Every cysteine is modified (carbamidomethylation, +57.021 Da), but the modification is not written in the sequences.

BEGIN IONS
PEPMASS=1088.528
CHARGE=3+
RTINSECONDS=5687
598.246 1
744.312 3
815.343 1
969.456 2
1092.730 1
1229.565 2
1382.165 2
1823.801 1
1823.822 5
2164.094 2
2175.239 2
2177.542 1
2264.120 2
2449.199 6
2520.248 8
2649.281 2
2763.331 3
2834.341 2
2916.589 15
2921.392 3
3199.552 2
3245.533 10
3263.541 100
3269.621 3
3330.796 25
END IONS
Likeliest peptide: AGDVSANEAGQTLLIAFNHLAAETDLM[+15.9949]EM[+15.9949]AK (prob. 90%)
Molecular formula: C138H223N37O50S2; Intensity explained: 67%; Cleavages seen: 8 of 30; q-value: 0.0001; Precursor neutral mass: 3262.562 Da
Assignments: 1823.82 -> y16, 2264.12 -> y20, 2449.20 -> y22, 2520.25 -> y23, 2649.28 -> y24, 2763.33 -> y25, 1382.17 -> y25^2+, 2834.34 -> y26, 2921.39 -> y27, 744.31 -> b8, 815.34 -> b9, 598.25 -> b7-NH3, 3263.54 -> p

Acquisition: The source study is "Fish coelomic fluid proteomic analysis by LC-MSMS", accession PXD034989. For digestion, trypsin was used. Spectra were acquired on timsTOF Pro.